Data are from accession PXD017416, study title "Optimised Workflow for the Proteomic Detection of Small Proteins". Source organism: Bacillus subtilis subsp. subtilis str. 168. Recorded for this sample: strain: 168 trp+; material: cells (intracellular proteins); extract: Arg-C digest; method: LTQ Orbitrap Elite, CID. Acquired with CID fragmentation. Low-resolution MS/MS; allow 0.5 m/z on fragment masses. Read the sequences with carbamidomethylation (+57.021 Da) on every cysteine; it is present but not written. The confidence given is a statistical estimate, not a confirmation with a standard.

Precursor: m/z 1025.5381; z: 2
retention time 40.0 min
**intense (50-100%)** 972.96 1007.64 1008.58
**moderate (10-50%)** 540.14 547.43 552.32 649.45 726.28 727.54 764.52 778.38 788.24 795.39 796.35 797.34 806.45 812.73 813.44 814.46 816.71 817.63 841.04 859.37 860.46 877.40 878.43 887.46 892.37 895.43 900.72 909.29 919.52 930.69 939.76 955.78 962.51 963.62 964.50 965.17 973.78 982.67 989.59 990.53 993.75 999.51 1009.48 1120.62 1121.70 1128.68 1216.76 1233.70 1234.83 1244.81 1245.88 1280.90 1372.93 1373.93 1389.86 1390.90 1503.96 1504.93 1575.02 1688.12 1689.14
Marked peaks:
806.45,y7
919.52,y8
1120.62,y10
1233.70,y11
1389.86,y13
1503.96,y14
939.76,y17 2+
547.43,b5
817.63,b8
930.69,b9
1244.81,b12
1372.93,b13
1575.02,b15
1688.12,b16
909.29,b17 2+
1216.76,a12 or y11-NH3
1121.70,y10 13C
1234.83,y11 13C
1245.88,b12 13C
1373.93,b13 13C
1390.90,y13 13C
1504.93,y14 13C
1689.14,b16 13C
Suggested sequence: ATKFVNGVLSNIKSDIEQS (secure)
Formula: C89H148N24O31; Intensity explained: 34%; Backbone bonds with an ion: 11 of 18; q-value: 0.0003; Protein match: Transcription antitermination protein NusB (nusB, P54520); Position in protein: 113-131; Taxon: Bacillus subtilis; Residues whose order the peaks leave open: A1-T2, K3-V5, G7-V8, S10-N11, S14-D15, Q18-S19